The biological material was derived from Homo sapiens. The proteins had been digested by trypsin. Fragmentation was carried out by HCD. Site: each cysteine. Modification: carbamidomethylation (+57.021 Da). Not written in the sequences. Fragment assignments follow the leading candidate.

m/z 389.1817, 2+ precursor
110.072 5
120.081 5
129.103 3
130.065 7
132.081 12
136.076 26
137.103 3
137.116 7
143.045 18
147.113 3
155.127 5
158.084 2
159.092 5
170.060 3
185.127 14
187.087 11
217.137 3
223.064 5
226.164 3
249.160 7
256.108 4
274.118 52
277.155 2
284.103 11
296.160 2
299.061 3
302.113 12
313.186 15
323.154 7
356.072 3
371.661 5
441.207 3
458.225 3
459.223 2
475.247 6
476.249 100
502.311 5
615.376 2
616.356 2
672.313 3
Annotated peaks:
129.10	y1-18
147.11	y1
159.09	imm(W)
274.12	a2
284.10	b2-18
302.11	b2
323.15	y6-17(2+)
459.22	y5-17
476.25	y5
Best candidate: N[Deamidated]WSNAGK (tentative)
Neutral mass: 776.349 Da